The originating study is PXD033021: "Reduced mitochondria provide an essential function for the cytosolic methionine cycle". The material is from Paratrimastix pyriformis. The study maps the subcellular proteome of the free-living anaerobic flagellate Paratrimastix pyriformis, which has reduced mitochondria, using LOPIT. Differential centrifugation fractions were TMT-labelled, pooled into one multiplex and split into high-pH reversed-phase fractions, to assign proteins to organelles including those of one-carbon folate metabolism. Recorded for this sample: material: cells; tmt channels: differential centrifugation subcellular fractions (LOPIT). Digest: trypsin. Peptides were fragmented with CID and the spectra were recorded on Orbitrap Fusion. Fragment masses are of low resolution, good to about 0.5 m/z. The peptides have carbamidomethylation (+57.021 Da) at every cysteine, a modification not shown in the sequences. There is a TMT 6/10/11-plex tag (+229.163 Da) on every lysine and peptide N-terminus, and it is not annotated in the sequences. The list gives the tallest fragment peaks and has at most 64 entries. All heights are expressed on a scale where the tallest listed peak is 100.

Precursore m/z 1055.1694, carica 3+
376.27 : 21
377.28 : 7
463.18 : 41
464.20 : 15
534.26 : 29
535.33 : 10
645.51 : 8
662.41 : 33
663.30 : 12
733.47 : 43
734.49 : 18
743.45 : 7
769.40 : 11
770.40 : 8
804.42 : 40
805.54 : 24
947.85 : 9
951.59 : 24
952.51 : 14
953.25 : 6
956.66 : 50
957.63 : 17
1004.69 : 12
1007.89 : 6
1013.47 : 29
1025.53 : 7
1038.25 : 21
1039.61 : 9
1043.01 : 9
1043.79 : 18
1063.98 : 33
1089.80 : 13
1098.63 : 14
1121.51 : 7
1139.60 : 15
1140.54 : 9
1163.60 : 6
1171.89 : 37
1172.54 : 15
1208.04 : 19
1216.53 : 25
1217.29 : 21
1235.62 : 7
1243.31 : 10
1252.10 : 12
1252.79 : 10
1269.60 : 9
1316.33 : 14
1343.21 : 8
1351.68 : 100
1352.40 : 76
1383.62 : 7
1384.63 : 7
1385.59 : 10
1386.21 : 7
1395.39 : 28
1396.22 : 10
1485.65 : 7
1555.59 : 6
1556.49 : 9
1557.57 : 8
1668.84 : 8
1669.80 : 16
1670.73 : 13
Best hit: DSQMDTDDMDTALNELTSFAAQASK (0.99)
Calculated monoisotopic mass: 3162.4739 Da | Precursor mass error: +3.9 ppm | Cleavages seen: 12 of 24 | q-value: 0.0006 | Protein: Pre-mRNA-processing factor 39 (PAPYR_996, A0ABQ8UTB1) | Residues: 5-29 | Measured neutral mass: 3162.486 Da
Peak annotations:
y_1 376.27
y_2 463.18
y_3 534.26
y_4 662.41
y_5 733.47
y_6 804.42
y_7 951.59
y_9 1139.60
y_10 1252.79
b_10 1383.62
b_12 1555.59
b_13 1668.84
b_15(2+) 956.66
b_20(2+) 1216.53
y_9-H2O 1121.51
y_10-NH3 1235.62
b_12-H2O(2+) 769.40
b_24-H2O(2+) 1385.59
y_1 M+1 377.28
y_2 M+1 464.20
y_3 M+1 535.33
y_4 M+1 663.30
y_5 M+1 734.49
y_6 M+1 805.54
y_7 M+1 952.51
y_9 M+1 1140.54
b_10 M+1 1384.63